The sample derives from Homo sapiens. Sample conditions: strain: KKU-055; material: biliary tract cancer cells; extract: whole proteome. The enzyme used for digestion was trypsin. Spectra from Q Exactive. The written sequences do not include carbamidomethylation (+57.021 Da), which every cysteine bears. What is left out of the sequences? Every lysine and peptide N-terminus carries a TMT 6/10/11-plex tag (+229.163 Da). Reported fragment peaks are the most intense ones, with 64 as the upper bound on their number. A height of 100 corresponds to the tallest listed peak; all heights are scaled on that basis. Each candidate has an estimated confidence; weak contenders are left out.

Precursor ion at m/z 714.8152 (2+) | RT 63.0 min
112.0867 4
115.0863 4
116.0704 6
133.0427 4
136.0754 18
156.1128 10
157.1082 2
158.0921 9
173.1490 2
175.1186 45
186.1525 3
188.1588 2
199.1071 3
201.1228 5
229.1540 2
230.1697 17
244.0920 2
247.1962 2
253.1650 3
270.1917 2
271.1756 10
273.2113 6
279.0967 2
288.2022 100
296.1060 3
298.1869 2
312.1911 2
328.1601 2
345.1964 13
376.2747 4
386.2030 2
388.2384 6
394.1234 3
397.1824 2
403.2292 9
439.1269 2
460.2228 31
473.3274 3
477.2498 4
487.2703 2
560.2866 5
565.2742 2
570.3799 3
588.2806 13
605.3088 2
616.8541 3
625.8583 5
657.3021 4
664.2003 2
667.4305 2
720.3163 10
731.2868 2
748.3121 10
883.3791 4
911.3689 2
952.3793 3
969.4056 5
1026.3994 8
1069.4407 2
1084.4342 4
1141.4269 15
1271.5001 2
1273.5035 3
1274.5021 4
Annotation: 175.12 y_1 +R; 288.20 y_2 +I; 403.23 y_3 +D; 969.41 y_7; 1084.43 y_8 +D; 345.20 b_1 +N[+0.9840]; 460.22 b_2 +D; 588.28 b_3 +Q; 748.31 b_4 +C; 911.37 b_5 +Y; 1026.40 b_6 +D; 1141.43 b_7 +D; 157.11 y_1-18; 158.09 y_1-17; 270.19 y_2-18; 271.18 y_2-17; 386.20 y_3-17; 952.38 y_7-17; 731.29 b_4-17; 560.29 a_3; 720.32 a_4; 883.38 a_5; 244.09 int DQ; 279.10 int YD; 394.12 int YDD; 439.13 int CYD; 112.09 Imm-R-17; 133.04 Imm-C(cam); 136.08 Imm-Y; 230.17 intact tag
Likeliest peptide: N[+0.9840]DQCYDDIR [confident]
Modified residues: deamidation on N1; Elemental formula: C55[13C]4H90N15[15N]O23S; Monoisotopic mass: 1427.6190 Da; Precursor error: -2.2 ppm; Protein match: Coronin-1C (CORO1C, Q9ULV4); Residues: 20-28; Species: Homo sapiens; Neutral mass: 1427.616 Da; Residues the ladder does not order: none